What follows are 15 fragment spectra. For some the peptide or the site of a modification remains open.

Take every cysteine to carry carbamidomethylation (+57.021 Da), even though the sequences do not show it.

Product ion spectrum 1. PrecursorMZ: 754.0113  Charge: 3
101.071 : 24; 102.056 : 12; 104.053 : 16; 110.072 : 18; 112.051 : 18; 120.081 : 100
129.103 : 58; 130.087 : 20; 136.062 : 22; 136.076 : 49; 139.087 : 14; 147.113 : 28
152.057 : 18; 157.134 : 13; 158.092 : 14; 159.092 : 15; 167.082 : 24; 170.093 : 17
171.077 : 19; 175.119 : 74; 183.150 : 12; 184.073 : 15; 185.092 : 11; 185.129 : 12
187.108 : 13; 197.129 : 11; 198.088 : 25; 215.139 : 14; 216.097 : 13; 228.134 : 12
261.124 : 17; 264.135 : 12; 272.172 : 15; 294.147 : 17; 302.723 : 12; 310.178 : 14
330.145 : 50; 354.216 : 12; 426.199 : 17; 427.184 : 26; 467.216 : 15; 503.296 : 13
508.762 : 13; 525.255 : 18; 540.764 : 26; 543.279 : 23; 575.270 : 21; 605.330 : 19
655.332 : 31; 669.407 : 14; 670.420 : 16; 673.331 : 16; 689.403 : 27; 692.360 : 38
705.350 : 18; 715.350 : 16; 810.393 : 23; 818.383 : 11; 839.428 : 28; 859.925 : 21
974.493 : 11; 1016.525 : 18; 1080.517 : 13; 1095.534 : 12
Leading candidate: QSLDVPRSS[Phospho]DAGQFSSTLER (50%); alternatively QSLDVPRS[Phospho]SDAGQFSSTLER (40%)
Protein match: Transmembrane protein (NCU03263, Q7SEG5)
Identified fragments for the leading candidate: 101.07 a1, 102.06 immonium E, 120.08 immonium F, 158.09 y1-NH3, 175.12 y1, 198.09 b2-H2O, 216.10 b2, 426.20 b4-H2O, 427.18 b4-NH3, 543.28 b5, 605.33 y5, 692.36 y6, 810.39 y15-H3PO4++, 839.43 y7, 859.93 y16-H3PO4++, 1095.53 y10

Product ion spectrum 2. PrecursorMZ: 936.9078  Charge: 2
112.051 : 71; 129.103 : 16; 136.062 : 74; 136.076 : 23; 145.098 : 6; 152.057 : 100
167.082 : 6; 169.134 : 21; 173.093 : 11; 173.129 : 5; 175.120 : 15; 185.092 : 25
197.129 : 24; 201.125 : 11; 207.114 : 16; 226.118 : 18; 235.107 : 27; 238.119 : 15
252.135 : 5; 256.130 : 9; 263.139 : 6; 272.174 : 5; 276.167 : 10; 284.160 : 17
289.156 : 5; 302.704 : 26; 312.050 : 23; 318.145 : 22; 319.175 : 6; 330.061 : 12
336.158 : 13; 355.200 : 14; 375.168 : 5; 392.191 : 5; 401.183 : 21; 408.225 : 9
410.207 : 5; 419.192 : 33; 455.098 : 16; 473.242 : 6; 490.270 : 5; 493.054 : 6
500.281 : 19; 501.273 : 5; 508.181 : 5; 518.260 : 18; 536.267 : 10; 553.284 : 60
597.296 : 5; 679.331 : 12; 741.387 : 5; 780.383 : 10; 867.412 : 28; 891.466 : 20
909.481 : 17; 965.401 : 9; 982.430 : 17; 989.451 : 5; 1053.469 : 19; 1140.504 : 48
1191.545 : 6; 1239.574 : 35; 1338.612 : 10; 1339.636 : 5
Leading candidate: YATTVVSADSTGS[Phospho]PHGSR (98%)
Modifications: phosphorylation on S13; Theoretical neutral mass: 1871.8051 Da; Protein match: Annexin ANXC4 (NCU02139, Q7SE37)
Identified fragments: 136.08 immonium Y, 175.12 y1, 207.11 a2, 235.11 b2, 318.15 b3-H2O, 319.18 y3, 336.16 b3, 419.19 b4-H2O, 518.26 b5-H2O, 536.27 b5, 553.28 y5, 679.33 y7-H3PO4, 780.38 y8-H3PO4, 867.41 y9-H3PO4, 965.40 y9, 982.43 y10-H3PO4, 1053.47 y11-H3PO4, 1140.50 y12-H3PO4, 1239.57 y13-H3PO4

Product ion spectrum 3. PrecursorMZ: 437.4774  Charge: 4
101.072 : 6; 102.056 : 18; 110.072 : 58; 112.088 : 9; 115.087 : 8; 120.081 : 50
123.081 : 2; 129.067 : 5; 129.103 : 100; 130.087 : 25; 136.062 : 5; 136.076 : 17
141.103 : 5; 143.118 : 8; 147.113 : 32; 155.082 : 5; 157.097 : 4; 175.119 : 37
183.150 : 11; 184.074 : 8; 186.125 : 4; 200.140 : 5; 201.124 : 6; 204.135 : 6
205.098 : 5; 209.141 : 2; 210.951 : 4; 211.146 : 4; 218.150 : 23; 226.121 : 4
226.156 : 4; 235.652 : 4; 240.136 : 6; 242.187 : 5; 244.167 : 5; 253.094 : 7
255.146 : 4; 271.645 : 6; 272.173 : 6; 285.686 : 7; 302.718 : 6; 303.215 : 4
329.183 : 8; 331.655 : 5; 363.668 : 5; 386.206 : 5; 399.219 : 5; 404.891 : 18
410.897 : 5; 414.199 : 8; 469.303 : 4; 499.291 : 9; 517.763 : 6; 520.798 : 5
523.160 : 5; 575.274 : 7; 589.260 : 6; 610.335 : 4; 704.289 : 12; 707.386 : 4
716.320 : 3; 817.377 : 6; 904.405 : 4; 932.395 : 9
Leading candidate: LKEAGVDTSREDVEAK (90%)
Modifications: none; Theoretical neutral mass: 1745.8796 Da; Protein match: Elongation factor 3 (NCU07922, Q7S9Z6)
Identified fragments: 102.06 immonium E, 112.09 immonium R-NH3, 129.10 y1-H2O, 130.09 y1-NH3, 147.11 y1, 200.14 y2-H2O, 201.12 y2-NH3, 218.15 y2, 242.19 b2, 329.18 y3-H2O, 499.29 b5, 517.76 y9++, 575.27 y10++

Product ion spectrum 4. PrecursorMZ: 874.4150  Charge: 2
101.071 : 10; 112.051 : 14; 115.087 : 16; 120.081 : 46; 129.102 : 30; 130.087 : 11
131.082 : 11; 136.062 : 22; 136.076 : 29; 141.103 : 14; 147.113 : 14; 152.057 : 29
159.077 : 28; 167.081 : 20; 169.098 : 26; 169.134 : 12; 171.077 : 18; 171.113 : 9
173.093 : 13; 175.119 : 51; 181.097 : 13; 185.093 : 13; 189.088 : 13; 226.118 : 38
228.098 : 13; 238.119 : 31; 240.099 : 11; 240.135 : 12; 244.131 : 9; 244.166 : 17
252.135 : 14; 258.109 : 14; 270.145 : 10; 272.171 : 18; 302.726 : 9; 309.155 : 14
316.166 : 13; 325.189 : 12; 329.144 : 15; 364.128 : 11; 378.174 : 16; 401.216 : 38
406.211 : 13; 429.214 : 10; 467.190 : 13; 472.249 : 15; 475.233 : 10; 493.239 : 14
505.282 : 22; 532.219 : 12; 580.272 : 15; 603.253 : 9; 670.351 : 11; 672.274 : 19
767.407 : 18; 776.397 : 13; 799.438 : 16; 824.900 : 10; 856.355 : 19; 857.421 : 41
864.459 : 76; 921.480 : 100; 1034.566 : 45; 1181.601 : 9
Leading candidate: SASTS[Phospho]SILGPPPTAPER (30%); alternatively SAS[Phospho]TSSILGPPPTAPER (25%); alternatively SASTSS[Phospho]ILGPPPTAPER (20%); alternatively SAST[Phospho]SSILGPPPTAPER (20%)
Protein match: Ubiquitin carboxyl-terminal hydrolase (NCU08378, V5IQ34)
Identified fragments for the leading candidate: 131.08 a2, 159.08 b2, 175.12 y1, 228.10 b3-H2O, 252.14 internal-GPP, 270.15 internal-PTA, 329.14 b4-H2O, 401.22 y3, 472.25 y4, 670.35 y6, 767.41 y7, 864.46 y8, 921.48 y9, 1034.57 y10

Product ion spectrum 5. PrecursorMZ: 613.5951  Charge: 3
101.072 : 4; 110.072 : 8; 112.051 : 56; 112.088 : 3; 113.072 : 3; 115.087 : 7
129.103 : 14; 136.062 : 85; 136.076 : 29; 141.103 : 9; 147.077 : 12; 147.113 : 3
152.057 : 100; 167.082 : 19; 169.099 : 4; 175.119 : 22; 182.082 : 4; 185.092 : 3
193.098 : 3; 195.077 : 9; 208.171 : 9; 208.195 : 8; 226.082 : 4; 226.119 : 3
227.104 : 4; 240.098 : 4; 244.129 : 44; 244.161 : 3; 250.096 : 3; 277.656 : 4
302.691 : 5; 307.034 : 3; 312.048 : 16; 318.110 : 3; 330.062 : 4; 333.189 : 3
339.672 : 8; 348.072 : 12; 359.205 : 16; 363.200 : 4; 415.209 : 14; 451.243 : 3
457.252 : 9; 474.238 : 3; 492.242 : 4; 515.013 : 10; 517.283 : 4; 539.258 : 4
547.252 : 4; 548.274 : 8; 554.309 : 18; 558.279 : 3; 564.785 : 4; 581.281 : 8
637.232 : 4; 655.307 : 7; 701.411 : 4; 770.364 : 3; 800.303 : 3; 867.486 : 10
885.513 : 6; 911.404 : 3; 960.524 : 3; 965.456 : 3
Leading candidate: TRS[Phospho]PDYQQQYESTR (75%); alternatively T[Phospho]RSPDYQQQYESTR (10%); alternatively TRSPDY[Phospho]QQQYESTR (5%)
Protein match: Dim2-associated protein 1 (dap-1, V5IMT0)
Identified fragments for the leading candidate: 101.07 immonium Q, 112.09 immonium R-NH3, 136.08 immonium Y, 175.12 y1, 363.20 y3, 474.24 y4-H2O, 492.24 y4, 539.26 b5-H3PO4, 637.23 b5, 655.31 y5, 800.30 b6

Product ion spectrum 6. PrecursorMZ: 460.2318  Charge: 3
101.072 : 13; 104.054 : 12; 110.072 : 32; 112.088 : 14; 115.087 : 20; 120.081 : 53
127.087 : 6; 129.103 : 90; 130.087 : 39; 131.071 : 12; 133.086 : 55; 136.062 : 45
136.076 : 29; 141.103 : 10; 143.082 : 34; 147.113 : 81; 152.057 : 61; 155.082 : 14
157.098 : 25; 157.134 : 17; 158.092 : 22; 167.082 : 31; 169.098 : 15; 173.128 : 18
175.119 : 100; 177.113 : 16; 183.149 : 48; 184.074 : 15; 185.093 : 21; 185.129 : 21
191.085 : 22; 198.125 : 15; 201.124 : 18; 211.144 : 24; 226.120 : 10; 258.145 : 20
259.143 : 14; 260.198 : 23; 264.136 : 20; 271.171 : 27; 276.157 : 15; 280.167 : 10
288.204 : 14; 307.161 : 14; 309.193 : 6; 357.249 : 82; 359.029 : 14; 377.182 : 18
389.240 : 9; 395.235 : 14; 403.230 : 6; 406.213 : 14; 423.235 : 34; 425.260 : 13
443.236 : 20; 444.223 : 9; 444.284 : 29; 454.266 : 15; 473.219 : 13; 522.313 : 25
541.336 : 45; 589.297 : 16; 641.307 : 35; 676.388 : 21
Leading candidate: SMS[Phospho]KGPAVPSPLK (55%); alternatively S[Phospho]MSKGPAVPSPLK (40%)
Protein match: Condensin complex subunit 2 (NCU02828, Q7SCS0)
Identified fragments for the leading candidate: 104.05 immonium M, 129.10 y1-H2O, 130.09 y1-NH3, 147.11 y1, 191.09 a2, 226.12 internal-GPA, 260.20 y2, 271.17 y5++, 357.25 y3, 444.28 y4, 473.22 b5-H3PO4, 541.34 y5, 641.31 b7-H3PO4

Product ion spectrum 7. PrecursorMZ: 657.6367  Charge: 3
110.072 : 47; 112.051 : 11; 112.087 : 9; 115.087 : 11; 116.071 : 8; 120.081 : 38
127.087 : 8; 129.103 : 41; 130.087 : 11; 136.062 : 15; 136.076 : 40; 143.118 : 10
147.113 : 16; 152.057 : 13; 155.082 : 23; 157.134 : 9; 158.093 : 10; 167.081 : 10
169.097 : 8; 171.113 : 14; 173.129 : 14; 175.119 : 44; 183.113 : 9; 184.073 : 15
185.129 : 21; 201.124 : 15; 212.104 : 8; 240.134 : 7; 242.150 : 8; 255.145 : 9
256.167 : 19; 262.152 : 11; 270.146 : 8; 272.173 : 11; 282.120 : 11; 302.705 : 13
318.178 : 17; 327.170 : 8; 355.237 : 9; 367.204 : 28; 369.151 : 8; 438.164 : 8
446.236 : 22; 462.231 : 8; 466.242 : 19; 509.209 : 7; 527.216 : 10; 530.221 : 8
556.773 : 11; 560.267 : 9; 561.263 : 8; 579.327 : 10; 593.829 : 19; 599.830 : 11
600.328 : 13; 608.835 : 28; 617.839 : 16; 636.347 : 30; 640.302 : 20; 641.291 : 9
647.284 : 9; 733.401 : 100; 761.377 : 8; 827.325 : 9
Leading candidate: SGHSSASGSS[Phospho]LSLPGLSFGR (25%); alternatively SGHSSASGS[Phospho]SLSLPGLSFGR (20%); alternatively SGHSSASGSSLS[Phospho]LPGLSFGR (20%); alternatively SGHSSAS[Phospho]GSSLSLPGLSFGR (15%)
Protein match: Protein sip-5 (sip-5, Q7S6X4)
Identified fragments for the leading candidate: 110.07 immonium H, 112.09 immonium R-NH3, 120.08 immonium F, 158.09 y1-NH3, 175.12 y1, 282.12 b3, 367.20 y7++, 369.15 b4, 466.24 y4, 509.21 b6-H2O, 527.22 b6, 579.33 y5, 636.35 y6, 733.40 y7, 827.33 b10-H3PO4

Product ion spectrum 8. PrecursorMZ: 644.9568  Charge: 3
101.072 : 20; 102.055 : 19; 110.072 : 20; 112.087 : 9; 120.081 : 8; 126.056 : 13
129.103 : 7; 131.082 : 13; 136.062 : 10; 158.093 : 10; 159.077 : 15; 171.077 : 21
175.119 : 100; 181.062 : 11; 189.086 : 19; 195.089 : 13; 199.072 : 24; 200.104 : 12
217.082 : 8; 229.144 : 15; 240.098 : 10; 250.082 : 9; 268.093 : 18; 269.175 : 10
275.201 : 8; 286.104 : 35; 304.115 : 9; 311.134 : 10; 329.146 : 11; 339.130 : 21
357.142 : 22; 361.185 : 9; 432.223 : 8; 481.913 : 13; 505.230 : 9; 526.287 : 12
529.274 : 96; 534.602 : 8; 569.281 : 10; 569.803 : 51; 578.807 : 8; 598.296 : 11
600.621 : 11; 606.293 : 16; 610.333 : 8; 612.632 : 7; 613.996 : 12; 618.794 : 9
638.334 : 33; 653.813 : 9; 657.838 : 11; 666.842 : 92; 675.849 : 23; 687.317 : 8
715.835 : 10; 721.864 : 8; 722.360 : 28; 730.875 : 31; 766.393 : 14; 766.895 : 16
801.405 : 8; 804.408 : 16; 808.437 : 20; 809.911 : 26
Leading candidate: ESSAQGHSSRPIS[Phospho]PAADR (95%)
Modifications: phosphorylation on S13; Theoretical neutral mass: 1931.8487 Da; Protein match: Cell division control protein 10 (NCU03515, Q1K4P2)
Identified fragments: 101.07 immonium Q, 102.06 a1, 110.07 immonium H, 112.09 immonium R-NH3, 131.08 internal-SA-CO, 158.09 y1-NH3, 159.08 internal-SA, 175.12 y1, 189.09 a2, 195.09 internal-GH, 199.07 b2-H2O, 200.10 internal-AQ, 217.08 b2, 286.10 b3-H2O, 304.12 b3, 357.14 b4-H2O, 361.19 y3, 432.22 y4, 505.23 b10-H2O++, 526.29 y10-H3PO4++, 529.27 y5, 569.80 y11-H3PO4++, 598.30 y6-H3PO4, 618.79 y11++, 638.33 y12-H3PO4++, 653.81 b13-H3PO4++, 666.84 y13-H3PO4++, 687.32 y12++, 715.84 y13++, 730.88 y14-H3PO4++, 766.39 y15-H3PO4++, 766.90 y15-H3PO4++ iso1, 808.44 y8-H3PO4, 809.91 y16-H3PO4++

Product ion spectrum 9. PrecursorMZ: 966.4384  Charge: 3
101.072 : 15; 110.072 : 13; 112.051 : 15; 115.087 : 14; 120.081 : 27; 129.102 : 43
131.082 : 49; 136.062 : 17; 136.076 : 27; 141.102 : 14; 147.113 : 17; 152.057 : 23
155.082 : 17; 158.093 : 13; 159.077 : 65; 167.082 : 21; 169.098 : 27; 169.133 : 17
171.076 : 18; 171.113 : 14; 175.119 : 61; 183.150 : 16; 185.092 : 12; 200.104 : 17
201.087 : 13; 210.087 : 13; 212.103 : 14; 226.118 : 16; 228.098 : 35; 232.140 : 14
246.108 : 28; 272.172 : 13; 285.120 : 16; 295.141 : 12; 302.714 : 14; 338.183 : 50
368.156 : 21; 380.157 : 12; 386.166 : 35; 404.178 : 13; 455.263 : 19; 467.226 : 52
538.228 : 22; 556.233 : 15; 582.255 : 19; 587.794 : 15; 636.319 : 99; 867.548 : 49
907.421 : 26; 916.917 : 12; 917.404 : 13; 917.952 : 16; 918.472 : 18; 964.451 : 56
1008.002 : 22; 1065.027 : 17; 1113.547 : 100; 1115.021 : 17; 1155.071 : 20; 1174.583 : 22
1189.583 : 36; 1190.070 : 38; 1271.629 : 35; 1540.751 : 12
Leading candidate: SASGTST[Phospho]PNSGSSRPATPPLGPVEDEYR (95%); alternatively SASGTS[Phospho]TPNSGSSRPATPPLGPVEDEYR (5%)
Modifications: phosphorylation on T7; Theoretical neutral mass: 2896.2876 Da; Protein match: Glutamate--cysteine ligase (gcs-1, Q8X0X0)
Identified fragments for the leading candidate: 131.08 a2, 136.08 immonium Y, 141.10 internal-PA-CO, 155.08 internal-GP, 158.09 y1-NH3, 159.08 b2, 169.10 internal-PA, 171.11 internal-LG, 175.12 y1, 212.10 internal-PN, 228.10 b3-H2O, 246.11 b3, 285.12 b4-H2O, 338.18 y2, 386.17 b5-H2O, 404.18 b5, 467.23 y3, 582.26 y4, 587.79 y10++, 636.32 y11++, 907.42 y7, 964.45 y8, 1008.00 y19++, 1065.03 y20++, 1113.55 y21++, 1155.07 y22-H3PO4++, 1174.58 y10, 1271.63 y11, 1540.75 y14

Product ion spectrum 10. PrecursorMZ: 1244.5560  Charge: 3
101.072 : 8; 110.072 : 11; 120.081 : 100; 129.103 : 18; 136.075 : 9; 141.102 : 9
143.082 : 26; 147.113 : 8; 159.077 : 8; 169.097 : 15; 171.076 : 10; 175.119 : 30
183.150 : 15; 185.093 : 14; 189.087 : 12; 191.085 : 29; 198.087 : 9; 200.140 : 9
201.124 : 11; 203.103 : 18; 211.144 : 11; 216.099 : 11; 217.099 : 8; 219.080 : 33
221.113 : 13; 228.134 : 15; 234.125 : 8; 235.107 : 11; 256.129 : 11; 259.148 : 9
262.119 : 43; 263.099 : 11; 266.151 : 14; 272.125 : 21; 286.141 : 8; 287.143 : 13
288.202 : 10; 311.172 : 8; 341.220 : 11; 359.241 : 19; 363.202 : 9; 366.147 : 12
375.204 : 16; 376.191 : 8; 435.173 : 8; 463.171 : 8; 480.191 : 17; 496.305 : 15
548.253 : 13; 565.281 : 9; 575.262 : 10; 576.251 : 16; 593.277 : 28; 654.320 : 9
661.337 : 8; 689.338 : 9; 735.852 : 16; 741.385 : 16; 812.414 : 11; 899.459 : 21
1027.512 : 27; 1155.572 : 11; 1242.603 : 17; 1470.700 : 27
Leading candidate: SMFNLLCVSETAQS[Phospho]PVTGASTPMSQGASANMHALR (40%); alternatively SMFNLLCVSETAQSPVTGAST[Phospho]PMSQGASANMHALR (15%); alternatively SMFNLLCVS[Phospho]ETAQSPVTGASTPMSQGASANMHALR (10%); alternatively SMFNLLCVSETAQSPVTGAS[Phospho]TPMSQGASANMHALR (10%)
Identified fragments for the leading candidate: 101.07 immonium Q, 110.07 immonium H, 120.08 immonium F, 159.08 internal-TG, 171.08 internal-ST-H2O, 175.12 y1, 189.09 internal-ST, 191.09 a2, 198.09 internal-SQ-H2O, 200.14 internal-NL-CO, 201.12 internal-VT, 216.10 internal-SQ, 219.08 b2, 228.13 internal-NL, 234.13 internal-FN-CO, 262.12 internal-FN, 286.14 internal-STP, 288.20 y2, 341.22 internal-NLL, 359.24 y3, 366.15 b3, 375.20 internal-FNL, 463.17 b4-NH3, 480.19 b4, 496.31 y4, 565.28 a5, 575.26 b5-H2O, 576.25 b5-NH3, 593.28 b5, 689.34 b6-NH3, 735.85 y14++, 741.39 y6, 812.41 y7, 899.46 y8, 1027.51 y10, 1155.57 y11, 1242.60 y12, 1470.70 y14

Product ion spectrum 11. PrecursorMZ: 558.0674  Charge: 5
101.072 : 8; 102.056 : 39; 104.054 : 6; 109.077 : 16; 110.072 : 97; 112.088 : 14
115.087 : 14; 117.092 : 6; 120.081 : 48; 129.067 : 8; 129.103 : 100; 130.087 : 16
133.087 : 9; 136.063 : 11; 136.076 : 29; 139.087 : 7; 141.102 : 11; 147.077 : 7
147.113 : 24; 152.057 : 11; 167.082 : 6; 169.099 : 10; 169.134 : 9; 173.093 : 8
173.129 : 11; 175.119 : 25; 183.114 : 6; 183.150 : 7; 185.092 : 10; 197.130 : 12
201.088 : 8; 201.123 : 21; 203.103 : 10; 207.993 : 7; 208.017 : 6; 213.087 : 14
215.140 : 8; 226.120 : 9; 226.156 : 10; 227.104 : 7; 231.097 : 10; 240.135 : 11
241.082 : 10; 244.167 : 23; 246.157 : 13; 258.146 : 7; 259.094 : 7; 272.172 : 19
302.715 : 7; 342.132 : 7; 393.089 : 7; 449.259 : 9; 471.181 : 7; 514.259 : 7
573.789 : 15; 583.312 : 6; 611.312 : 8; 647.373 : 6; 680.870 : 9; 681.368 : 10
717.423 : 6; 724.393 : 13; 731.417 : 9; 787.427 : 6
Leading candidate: EIEKEIPDEEAEEVTEEGDDKKPK (60%)
Identified fragments: 102.06 a1, 129.10 y1-H2O, 130.09 y1-NH3, 147.11 y1, 215.14 a2, 226.16 y2-H2O, 244.17 y2, 514.26 y9-H2O++, 573.79 y10++, 611.31 b5-H2O, 724.39 b6-H2O, 787.43 y7

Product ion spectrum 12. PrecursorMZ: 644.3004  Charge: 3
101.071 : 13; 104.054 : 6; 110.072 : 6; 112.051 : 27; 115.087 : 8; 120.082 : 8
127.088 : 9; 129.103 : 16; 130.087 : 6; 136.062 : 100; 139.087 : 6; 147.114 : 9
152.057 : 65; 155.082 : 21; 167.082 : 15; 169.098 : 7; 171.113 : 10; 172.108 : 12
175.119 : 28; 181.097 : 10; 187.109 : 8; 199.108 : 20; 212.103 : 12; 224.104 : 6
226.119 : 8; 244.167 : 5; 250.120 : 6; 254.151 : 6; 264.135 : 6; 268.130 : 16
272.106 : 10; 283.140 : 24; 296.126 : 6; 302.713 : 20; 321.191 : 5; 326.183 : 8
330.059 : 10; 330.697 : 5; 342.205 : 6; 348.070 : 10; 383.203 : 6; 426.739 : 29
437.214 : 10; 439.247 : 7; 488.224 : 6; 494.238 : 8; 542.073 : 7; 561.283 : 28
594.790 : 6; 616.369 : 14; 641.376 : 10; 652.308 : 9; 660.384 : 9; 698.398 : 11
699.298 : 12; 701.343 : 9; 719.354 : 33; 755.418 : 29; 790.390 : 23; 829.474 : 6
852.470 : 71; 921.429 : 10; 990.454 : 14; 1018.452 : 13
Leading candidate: AS[Phospho]LSM[Oxidation]GPGPGQPGGPQQIR (70%); alternatively ASLS[Phospho]M[Oxidation]GPGPGQPGGPQQIR (20%)
Protein match: Fungal specific transcription factor (col-26, Q1K639)
Identified fragments for the leading candidate: 101.07 immonium Q, 104.05 immonium M, 175.12 y1, 212.10 internal-GPG, 254.15 b3-H3PO4, 283.14 internal-PGQ, 321.19 y5++, 426.74 y8++, 437.21 internal-PGPGQ, 488.22 b5-H3PO4, 494.24 internal-PGQPGG, 641.38 y5, 698.40 y6, 755.42 y7, 790.39 y16++, 852.47 y8, 921.43 y18-H2O++

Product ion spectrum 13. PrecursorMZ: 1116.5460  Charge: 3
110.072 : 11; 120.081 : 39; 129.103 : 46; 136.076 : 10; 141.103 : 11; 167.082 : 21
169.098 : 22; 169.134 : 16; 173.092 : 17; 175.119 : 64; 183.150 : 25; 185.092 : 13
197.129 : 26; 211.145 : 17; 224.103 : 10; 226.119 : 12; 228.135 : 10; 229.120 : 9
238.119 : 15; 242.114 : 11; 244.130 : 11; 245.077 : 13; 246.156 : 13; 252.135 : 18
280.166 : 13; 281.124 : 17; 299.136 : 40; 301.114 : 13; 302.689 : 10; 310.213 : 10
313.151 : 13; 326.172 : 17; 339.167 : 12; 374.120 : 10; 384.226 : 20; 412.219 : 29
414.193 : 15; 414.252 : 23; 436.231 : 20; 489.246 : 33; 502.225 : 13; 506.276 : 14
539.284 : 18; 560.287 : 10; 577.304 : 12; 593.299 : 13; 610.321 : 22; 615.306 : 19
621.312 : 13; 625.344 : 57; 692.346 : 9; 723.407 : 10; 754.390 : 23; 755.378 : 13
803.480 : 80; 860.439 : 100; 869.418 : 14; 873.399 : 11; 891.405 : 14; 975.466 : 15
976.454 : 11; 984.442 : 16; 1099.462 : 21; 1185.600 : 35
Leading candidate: EFKDEEIPVINDAILS[Phospho]PATPLDPAAANGFGR (70%); alternatively EFKDEEIPVINDAILSPAT[Phospho]PLDPAAANGFGR (20%)
Protein match: TATA-binding protein-associated factor mot1 (crf8-1, U9W3M5)
Identified fragments for the leading candidate: 120.08 immonium F, 175.12 y1, 301.11 internal-NDA, 310.21 internal-IPV, 326.17 internal-PLD, 374.12 internal-DEE, 436.23 y4, 502.23 b4-H2O, 539.28 internal-PVIND, 593.30 y12++, 610.32 internal-PVINDA, 621.31 y6, 692.35 y7, 860.44 y9, 873.40 b7-H2O, 891.41 b7, 975.47 y10, 1185.60 y12

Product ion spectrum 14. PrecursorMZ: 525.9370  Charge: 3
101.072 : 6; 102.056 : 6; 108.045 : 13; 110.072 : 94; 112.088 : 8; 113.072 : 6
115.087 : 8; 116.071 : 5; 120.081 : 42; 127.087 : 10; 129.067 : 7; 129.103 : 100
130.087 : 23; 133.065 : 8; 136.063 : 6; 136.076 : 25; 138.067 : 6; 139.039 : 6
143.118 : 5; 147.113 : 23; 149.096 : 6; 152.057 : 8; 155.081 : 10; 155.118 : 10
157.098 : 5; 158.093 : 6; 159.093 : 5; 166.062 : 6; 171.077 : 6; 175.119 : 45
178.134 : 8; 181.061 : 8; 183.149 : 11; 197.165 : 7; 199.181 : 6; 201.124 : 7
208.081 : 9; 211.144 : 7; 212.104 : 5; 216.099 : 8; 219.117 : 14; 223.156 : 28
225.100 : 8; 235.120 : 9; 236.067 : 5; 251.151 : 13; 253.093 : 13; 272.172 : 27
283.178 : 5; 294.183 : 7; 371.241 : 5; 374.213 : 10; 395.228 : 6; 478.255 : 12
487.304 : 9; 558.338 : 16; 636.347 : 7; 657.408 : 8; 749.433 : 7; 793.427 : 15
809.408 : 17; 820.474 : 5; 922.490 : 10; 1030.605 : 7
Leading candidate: TNFVSPHPPAYFAK (60%)
Identified fragments: 110.07 immonium H, 120.08 immonium F, 129.10 y1-H2O, 130.09 y1-NH3, 136.08 immonium Y, 147.11 y1, 201.12 y2-NH3, 216.10 b2, 793.43 y7

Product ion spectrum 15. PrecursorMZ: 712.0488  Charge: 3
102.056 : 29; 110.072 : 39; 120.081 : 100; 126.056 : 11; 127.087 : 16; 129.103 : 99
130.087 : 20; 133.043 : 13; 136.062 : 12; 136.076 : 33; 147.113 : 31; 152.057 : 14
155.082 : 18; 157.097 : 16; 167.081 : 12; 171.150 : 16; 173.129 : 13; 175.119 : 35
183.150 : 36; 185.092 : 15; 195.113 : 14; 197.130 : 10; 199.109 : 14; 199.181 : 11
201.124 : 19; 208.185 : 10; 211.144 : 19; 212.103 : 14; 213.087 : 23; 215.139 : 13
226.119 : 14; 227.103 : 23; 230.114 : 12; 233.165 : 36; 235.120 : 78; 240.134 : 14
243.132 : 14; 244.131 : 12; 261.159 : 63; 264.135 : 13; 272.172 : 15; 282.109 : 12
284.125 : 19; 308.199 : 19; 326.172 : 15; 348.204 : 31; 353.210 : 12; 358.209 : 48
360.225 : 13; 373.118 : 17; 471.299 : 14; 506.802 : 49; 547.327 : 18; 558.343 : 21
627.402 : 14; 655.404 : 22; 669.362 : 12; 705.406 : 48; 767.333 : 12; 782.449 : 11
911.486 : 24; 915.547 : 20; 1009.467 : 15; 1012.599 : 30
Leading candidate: KQS[Phospho]ITELELPPIPHLPNK (70%); alternatively KQSIT[Phospho]ELELPPIPHLPNK (30%)
Protein match: Sec7 domain-containing protein (NCU02347, Q7S408)
Identified fragments for the leading candidate: 102.06 immonium E, 110.07 immonium H, 120.08 b2-H2O++, 129.10 y1-H2O, 130.09 y1-NH3, 147.11 y1, 240.13 b2-NH3, 244.13 y2-NH3, 261.16 y2, 308.20 internal-LPP, 348.20 internal-IPH, 353.21 y6++, 358.21 y3, 471.30 y4, 506.80 y9++, 558.34 internal-PIPHL, 669.36 b6-H3PO4, 705.41 y6, 767.33 b6, 782.45 b7-H3PO4, 911.49 b8-H3PO4, 915.55 y8, 1009.47 b8, 1012.60 y9

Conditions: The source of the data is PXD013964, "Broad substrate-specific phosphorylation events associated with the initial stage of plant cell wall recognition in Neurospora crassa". The biological material was derived from Neurospora crassa. Proteolysis: trypsin. Mass spectrometer used: Q Exactive.